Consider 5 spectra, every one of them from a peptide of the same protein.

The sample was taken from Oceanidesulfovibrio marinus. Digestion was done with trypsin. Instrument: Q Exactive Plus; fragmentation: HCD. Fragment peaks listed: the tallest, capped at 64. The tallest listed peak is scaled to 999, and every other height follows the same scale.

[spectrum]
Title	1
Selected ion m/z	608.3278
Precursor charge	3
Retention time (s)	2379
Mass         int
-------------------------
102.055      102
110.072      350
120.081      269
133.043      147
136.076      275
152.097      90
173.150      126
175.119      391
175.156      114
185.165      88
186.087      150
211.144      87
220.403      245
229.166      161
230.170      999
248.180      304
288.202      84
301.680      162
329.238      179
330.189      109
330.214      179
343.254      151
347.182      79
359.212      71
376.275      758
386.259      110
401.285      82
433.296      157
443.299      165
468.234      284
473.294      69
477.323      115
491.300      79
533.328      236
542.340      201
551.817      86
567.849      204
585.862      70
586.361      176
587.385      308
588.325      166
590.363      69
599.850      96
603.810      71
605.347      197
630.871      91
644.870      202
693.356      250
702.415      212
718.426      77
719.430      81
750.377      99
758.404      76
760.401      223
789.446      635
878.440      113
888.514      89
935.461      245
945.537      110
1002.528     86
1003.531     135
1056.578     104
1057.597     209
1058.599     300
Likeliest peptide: [TMT6plex]-VGFC[Carbamidomethyl]GQGVSN[Deamidated]SVILR
Chance of being right: 99%
Peak assignments: 175.119 y1; 288.202 y2; 401.285 y3; 587.385 y5; 702.415 y6; 789.446 y7; 888.514 y8; 945.537 y9; 329.238 b1; 386.259 b2; 533.328 b3; 693.356 b4; 750.377 b5; 878.440 b6; 935.461 b7; 1056.578 y10-NH3; 120.081 F immonium; 133.043 C(cam) immonium; 230.170 whole tag

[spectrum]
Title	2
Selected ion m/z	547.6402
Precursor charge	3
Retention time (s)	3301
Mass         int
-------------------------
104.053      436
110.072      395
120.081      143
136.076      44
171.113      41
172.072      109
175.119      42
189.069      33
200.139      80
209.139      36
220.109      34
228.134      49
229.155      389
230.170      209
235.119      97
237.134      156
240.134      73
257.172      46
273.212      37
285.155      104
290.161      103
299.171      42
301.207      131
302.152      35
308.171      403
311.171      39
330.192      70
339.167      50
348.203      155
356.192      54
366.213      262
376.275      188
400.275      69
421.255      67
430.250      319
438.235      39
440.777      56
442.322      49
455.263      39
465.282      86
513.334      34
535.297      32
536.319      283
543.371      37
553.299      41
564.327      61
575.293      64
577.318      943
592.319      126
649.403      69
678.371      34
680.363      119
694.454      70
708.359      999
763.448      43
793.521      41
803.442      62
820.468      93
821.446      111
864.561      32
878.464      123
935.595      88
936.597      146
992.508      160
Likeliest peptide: [TMT6plex]-AEFMLGNIAVHPL
Chance of being right: 99%
Peak assignments: 229.155 y2; 366.213 y3; 465.282 y4; 536.319 y5; 649.403 y6; 763.448 y7; 820.468 y8; 301.207 b1; 430.250 b2; 577.318 b3; 708.359 b4; 821.446 b5; 878.464 b6; 992.508 b7; 348.203 y3-H2O; 273.212 a1; 680.363 a4; 171.113 internal-LG; 172.072 internal-GN; 200.139 internal-NI-CO; 209.139 internal-VH-CO; 228.134 internal-NI; 235.119 internal-HP; 237.134 internal-VH; 285.155 internal-LGN; 299.171 internal-NIA; 302.152 internal-MLG; 308.171 internal-AVH; 356.192 internal-GNIA; 421.255 internal-IAVH; 104.053 M immonium; 110.072 H immonium; 120.081 F immonium; 230.170 whole tag

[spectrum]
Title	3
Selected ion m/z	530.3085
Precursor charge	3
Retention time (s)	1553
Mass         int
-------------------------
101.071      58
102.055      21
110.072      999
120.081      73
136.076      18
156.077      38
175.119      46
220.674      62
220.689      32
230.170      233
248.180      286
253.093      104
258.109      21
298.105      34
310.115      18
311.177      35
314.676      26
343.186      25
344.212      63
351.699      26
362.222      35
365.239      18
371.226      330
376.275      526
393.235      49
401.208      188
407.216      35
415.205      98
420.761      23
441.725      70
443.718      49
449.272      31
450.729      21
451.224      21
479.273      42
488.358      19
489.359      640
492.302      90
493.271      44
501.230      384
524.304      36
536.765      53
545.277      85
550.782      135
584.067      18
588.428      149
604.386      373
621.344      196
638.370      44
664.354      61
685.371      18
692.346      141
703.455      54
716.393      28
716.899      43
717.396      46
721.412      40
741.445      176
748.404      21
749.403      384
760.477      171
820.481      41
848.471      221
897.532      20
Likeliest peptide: [TMT6plex]-YVEQVHN[Deamidated]LK[TMT6plex]
Chance of being right: 99%
Peak assignments: 376.275 y1; 489.359 y2; 604.386 y3; 741.445 y4; 371.226 y4^2; 420.761 y5^2; 393.235 b1; 492.302 b2; 621.344 b3; 749.403 b4; 848.471 b5; 493.271 b6^2; 550.782 b7^2; 365.239 a1; 721.412 a4; 820.481 a5; 524.304 precursor-H2O^3; 253.093 internal-HN[Deamidated]; 258.109 internal-EQ; 101.071 Q immonium; 102.055 E immonium; 110.072 H immonium; 136.076 Y immonium; 230.170 whole tag

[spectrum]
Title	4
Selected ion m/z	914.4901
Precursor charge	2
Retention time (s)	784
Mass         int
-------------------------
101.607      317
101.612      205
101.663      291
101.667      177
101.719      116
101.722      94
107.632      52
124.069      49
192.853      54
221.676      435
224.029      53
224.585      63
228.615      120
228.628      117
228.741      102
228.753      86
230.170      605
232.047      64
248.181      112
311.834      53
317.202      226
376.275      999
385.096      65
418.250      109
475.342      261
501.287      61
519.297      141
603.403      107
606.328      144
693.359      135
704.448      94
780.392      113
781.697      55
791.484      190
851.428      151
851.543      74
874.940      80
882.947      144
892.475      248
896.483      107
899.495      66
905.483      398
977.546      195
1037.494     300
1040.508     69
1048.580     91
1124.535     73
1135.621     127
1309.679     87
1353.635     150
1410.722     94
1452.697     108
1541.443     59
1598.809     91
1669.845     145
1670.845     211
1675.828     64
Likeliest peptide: [TMT6plex]-STTSSSAGESTQVK[TMT6plex]
Chance of being right: 99%
Peak assignments: 376.275 y1; 475.342 y2; 603.403 y3; 704.448 y4; 791.484 y5; 977.546 y7; 1048.580 y8; 1135.621 y9; 1309.679 y11; 1410.722 y12; 317.202 b1; 418.250 b2; 519.297 b3; 606.328 b4; 693.359 b5; 780.392 b6; 851.428 b7; 1037.494 b9; 1124.535 b10; 1353.635 b12; 1452.697 b13; 501.287 b3-H2O; 905.483 precursor-H2O^2; 230.170 whole tag

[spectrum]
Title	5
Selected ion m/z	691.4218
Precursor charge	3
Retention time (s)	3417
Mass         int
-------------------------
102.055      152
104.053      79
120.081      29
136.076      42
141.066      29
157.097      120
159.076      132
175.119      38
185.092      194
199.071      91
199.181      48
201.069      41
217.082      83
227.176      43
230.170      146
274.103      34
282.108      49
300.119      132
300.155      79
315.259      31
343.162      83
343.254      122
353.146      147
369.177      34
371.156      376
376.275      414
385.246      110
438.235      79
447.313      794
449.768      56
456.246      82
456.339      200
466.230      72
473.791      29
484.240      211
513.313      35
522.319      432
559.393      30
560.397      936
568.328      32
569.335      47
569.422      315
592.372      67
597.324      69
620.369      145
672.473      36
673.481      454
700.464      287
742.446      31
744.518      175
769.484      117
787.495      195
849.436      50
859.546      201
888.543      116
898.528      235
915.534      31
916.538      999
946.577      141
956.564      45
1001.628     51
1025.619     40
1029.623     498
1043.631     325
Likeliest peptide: [TMT6plex]-IILMSEIPSN[Deamidated]AILAK[TMT6plex]
Chance of being right: 99%
Peak assignments: 376.275 y1; 447.313 y2; 560.397 y3; 673.481 y4; 744.518 y5; 859.546 y6; 946.577 y7; 473.791 y7^2; 1043.631 y8; 522.319 y8^2; 343.254 b1; 456.339 b2; 569.422 b3; 700.464 b4; 787.495 b5; 916.538 b6; 1029.623 b7; 1025.619 y8-H2O; 513.313 y8-H2O^2; 769.484 b5-H2O; 898.528 b6-H2O; 315.259 a1; 672.473 a4; 888.543 a6; 1001.628 a7; 157.097 internal-PS-CO; 185.092 internal-PS; 199.071 internal-SE-H2O; 199.181 internal-IL-CO; 217.082 internal-SE; 227.176 internal-IL; 274.103 internal-SN[Deamidated]A; 282.108 internal-PSN[Deamidated]-H2O; 300.119 internal-PSN[Deamidated]; 300.155 internal-N[Deamidated]AI; 371.156 internal-PSN[Deamidated]A; 484.240 internal-PSN[Deamidated]AI; 597.324 internal-PSN[Deamidated]AIL; 102.055 E immonium; 104.053 M immonium; 230.170 whole tag

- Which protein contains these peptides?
  Phosphoenolpyruvate synthase (DQK91_06945, A0A6P1ZK04).

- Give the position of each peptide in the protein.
  STTSSSAGESTQVK (134-147), AEFMLGNIAVHPL (631-643), YVEQVHNLK (946-954), IILMSEIPSNAILAK (962-976), VGFCGQGVSNSVILR (1035-1049).

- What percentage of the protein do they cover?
  The peptides include 66 of the 1201 residues of the protein (5%).